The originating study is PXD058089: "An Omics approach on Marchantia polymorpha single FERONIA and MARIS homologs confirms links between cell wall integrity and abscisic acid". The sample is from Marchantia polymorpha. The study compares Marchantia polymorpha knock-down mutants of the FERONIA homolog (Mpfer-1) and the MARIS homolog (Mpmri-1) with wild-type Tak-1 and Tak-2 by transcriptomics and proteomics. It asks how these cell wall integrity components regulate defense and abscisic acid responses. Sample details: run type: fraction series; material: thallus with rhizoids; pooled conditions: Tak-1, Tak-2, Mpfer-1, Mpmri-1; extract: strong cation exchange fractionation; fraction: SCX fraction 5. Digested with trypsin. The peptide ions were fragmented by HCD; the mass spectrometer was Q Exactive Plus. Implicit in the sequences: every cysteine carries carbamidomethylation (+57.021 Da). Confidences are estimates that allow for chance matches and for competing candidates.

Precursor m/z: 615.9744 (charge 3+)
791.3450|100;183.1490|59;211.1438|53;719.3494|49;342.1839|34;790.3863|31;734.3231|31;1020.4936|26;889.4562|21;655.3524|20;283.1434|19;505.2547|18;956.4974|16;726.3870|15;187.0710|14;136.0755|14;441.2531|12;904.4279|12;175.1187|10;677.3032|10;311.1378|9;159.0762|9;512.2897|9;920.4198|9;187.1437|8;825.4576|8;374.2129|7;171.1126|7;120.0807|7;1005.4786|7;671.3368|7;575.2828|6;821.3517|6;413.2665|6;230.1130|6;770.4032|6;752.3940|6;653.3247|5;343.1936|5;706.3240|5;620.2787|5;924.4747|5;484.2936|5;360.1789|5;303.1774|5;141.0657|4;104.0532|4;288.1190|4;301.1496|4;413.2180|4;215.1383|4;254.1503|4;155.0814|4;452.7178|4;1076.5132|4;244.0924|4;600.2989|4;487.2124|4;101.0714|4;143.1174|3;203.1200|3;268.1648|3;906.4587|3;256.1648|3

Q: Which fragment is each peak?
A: 175.12 = y1+ +R | 303.18 = y2+ +Q | 374.21 = y3+ +A | 505.25 = y4+ +M | 620.28 = y5+ +D | 677.30 = y6+ +G | 734.32 = y7+ +G | 791.35 = y8+ +G | 904.43 = y9+ +L | 452.72 = y9++ | 1005.48 = y10+ +T | 1076.51 = y11+ +A | 187.07 = b2+ +GE | 288.12 = b3+ +T | 487.21 = b5+ +QA | 600.30 = b6+ +L | 671.34 = b7+ +A | 770.40 = b8+ +V | 653.32 = b7-H2O+ | 752.39 = b8-H2O+ | 924.47 = b10-H2O+ | 159.08 = a2+ | 256.16 = ALA internal | 301.15 = TQA internal | 101.07 = immonium Q | 104.05 = immonium M

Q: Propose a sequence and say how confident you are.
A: {"GETQALAVATLGGGDMAQR": 0.99}